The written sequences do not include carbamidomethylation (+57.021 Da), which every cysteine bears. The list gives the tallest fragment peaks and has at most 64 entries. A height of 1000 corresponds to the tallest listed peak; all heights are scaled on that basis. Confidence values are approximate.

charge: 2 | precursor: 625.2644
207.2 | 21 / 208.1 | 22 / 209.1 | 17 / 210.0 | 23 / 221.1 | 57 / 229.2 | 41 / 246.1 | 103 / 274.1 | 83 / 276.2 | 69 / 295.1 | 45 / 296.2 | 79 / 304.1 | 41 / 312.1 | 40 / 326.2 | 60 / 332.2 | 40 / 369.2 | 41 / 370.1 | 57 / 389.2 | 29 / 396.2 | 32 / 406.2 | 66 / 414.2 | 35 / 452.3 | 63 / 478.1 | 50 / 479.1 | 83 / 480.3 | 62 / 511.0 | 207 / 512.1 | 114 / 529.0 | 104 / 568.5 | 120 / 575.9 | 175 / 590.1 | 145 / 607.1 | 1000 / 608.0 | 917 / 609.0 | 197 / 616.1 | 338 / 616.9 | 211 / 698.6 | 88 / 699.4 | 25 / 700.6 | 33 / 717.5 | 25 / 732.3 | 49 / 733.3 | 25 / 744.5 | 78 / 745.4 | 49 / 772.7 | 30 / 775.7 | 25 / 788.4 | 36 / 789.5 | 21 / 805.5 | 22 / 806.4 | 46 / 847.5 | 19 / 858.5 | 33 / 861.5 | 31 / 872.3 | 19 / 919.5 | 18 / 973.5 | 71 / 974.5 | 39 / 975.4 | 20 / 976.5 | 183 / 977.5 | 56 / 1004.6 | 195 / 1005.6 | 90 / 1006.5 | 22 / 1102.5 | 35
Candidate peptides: {"LCDEYYCVK": "confident"}
Modifications: only the fixed ones | Elemental formula: C54H80N12O18S2 | Calculated mass: 1248.5155 Da | Precursor mass error: -1.0 ppm | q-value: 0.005 | From protein: Protein PDC2 (PDC2, P32896) | Protein positions: 440-448 | Measured neutral mass: 1248.514 Da
Ions assigned: 616.1 -> prec-H2O²⁺, 1004.6 -> b7, 976.5 -> y7, 246.1 -> a2 or y2, 1005.6 -> b7 13C, 274.1 -> b2, 406.2 -> y3, 977.5 -> y7 13C, 732.3 -> y5, 229.2 -> y2-NH3, 861.5 -> y6, 733.3 -> y5 13C

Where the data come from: Species: Saccharomyces cerevisiae. Sample conditions: material: Snf2-GFP affinity purification; extract: GFP nanobody pull-down, in-gel trypsin digest. Proteolysis was carried out with trypsin. The mass spectrometer was Orbitrap Fusion. MS2 resolution: low (0.5 m/z tolerance).